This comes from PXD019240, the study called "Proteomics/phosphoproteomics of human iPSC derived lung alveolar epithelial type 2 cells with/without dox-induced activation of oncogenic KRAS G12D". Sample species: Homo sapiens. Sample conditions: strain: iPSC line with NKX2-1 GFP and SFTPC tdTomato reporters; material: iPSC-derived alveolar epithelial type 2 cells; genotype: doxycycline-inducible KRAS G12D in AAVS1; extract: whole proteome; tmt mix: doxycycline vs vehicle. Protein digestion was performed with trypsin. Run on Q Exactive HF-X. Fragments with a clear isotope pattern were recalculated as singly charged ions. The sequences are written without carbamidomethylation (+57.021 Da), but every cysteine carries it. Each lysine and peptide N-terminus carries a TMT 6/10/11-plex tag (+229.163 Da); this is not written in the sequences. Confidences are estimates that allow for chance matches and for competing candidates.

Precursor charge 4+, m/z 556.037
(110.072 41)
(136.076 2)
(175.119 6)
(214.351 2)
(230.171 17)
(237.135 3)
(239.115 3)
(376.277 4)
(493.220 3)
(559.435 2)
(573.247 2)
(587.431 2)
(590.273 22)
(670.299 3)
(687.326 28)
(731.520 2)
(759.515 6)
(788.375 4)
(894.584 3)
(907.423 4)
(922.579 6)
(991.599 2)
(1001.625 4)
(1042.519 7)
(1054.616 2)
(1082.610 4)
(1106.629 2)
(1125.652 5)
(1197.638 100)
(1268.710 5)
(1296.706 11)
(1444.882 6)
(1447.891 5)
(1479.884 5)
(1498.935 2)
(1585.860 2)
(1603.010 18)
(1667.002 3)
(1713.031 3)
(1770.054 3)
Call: KTAYCDVHTPPGCTR
Probability: 99%
Could also be: n/a
Formula: C89[13C]8H155N25[15N]2O28S2 | Cleavages seen: 11 of 14 | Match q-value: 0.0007 | Taxon: Homo sapiens | Neutral mass: 2220.119 Da | Order not fixed by the main ion series: T2-A3, G12-T14
Assigned peaks:
(110.072 41) imm H
(136.076 2) imm Y
(175.119 6) y1
(214.351 2) unassigned
(230.171 17) cleaved tag
(237.135 3) int. VH
(239.115 3) int. HT
(376.277 4) unassigned
(493.220 3) y4
(559.435 2) a1
(573.247 2) y5-17
(587.431 2) b1
(590.273 22) y5
(670.299 3) y6-17
(687.326 28) y6
(731.520 2) a3
(759.515 6) b3
(788.375 4) y7
(894.584 3) a4
(907.423 4) y8-18
(922.579 6) b4
(991.599 2) unassigned
(1001.625 4) unassigned
(1042.519 7) unassigned
(1054.616 2) a5
(1082.610 4) b5
(1106.629 2) unassigned
(1125.652 5) unassigned
(1197.638 100) b6
(1268.710 5) a7
(1296.706 11) b7
(1444.882 6) unassigned
(1447.891 5) unassigned
(1479.884 5) unassigned
(1498.935 2) unassigned
(1585.860 2) unassigned
(1603.010 18) unassigned
(1667.002 3) unassigned
(1713.031 3) unassigned
(1770.054 3) unassigned